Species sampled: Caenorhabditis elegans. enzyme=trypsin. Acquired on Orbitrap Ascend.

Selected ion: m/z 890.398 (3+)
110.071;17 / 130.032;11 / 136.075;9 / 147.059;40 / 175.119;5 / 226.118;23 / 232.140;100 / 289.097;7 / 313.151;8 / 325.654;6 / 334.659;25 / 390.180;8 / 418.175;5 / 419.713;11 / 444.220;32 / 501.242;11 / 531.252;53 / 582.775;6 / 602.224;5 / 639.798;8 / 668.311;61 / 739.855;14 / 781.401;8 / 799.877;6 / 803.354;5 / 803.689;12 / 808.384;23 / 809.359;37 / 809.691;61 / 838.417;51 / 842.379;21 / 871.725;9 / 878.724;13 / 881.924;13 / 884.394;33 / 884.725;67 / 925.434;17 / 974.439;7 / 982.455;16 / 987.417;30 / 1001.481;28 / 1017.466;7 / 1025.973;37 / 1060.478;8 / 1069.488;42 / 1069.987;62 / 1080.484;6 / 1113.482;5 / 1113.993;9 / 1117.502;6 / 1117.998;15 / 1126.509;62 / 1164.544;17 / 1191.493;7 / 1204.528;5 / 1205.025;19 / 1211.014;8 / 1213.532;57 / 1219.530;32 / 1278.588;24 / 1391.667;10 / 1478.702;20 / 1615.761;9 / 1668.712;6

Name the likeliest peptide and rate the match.
GSVC(pam)NSSNSFHSLNYYGIHSPDGR
Estimated confidence: high

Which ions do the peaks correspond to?
- imm(H), 110.071
- imm(Y), 136.075
- y1, 175.119
- b3-H2O, 226.118
- y2, 232.140
- C(pam)N internal, 289.097
- y6-H2O²⁺, 325.654
- y6²⁺, 334.659
- a4, 390.180
- b4, 418.175
- y8²⁺, 419.713
- y4, 444.220
- y9²⁺, 501.242
- y5, 531.252
- y10²⁺, 582.775
- b6-NH3, 602.224
- y11²⁺, 639.798
- y6, 668.311
- y13²⁺, 739.855
- y7, 781.401
- y14-NH3²⁺, 799.877
- y14²⁺, 808.384
- y21³⁺, 809.359
- y21³⁺+i, 809.691
- y8, 838.417
- y22³⁺, 842.379
- y15²⁺, 881.924
- precursor-H2O³⁺, 884.394
- precursor-NH3³⁺, 884.725
- y16²⁺, 925.434
- y17²⁺, 982.455
- y9, 1001.481
- y18-NH3²⁺, 1017.466
- y18²⁺, 1025.973
- y19-H2O²⁺, 1060.478
- y19²⁺, 1069.488
- y19²⁺+i, 1069.987
- b20²⁺, 1113.482
- b20²⁺+i, 1113.993
- y20-H2O²⁺, 1117.502
- y20-NH3²⁺, 1117.998
- y20²⁺, 1126.509
- y10, 1164.544
- b11, 1191.493
- y21-H2O²⁺, 1204.528
- y21-NH3²⁺, 1205.025
- b22-NH3²⁺, 1211.014
- y21²⁺, 1213.532
- b22²⁺, 1219.530
- y11, 1278.588
- y12, 1391.667
- y13, 1478.702
- y14, 1615.761
- b15, 1668.712